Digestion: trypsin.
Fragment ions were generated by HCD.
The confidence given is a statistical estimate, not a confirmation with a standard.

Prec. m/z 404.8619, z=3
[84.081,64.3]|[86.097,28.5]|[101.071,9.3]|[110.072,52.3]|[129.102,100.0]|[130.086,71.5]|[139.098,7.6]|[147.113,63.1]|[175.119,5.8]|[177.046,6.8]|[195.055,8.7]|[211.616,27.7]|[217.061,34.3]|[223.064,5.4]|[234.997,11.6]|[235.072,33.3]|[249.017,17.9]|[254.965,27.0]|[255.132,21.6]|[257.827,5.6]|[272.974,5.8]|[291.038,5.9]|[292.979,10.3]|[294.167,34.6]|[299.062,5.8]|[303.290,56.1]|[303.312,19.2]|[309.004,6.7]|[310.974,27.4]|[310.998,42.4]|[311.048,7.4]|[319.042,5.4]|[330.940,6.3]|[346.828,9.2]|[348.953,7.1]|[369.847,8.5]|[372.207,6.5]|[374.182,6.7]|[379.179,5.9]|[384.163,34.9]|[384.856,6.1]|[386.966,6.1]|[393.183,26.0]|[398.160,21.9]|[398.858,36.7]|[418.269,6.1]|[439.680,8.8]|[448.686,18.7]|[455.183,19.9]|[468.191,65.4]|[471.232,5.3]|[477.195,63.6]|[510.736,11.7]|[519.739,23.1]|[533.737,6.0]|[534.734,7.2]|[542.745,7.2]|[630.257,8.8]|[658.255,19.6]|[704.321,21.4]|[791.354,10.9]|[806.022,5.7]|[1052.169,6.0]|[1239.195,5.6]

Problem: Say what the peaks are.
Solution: 147.11 = y1 | 418.27 = y4 | 704.32 = y6 | 791.35 = y7 | 294.17 = b2 | 211.62 = b3++ | 255.13 = b4++ | 658.26 = b5 | 398.16 = b6++ | 448.69 = b7++ | 477.20 = b8++ | 533.74 = b9++ | 129.10 = y1-H2O | 130.09 = y1-NH3 | 519.74 = y9-H2O++ | 439.68 = b7-H2O++ | 468.19 = b8-H2O++ | 630.26 = a5 | 398.86 = precursor-H2O+++ | 84.08 = imm(K-NH3) | 86.10 = imm(L/I) | 101.07 = imm(Q) | 110.07 = imm(H)

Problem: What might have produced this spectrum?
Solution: RHQSC(+45.99)HTGIK [0.99]

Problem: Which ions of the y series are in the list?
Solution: y1, y4, y6 and y7.

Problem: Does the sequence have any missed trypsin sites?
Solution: 1 found, after R1.

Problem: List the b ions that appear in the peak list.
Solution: b2, b3, b4, b5, b6, b7, b8 and b9.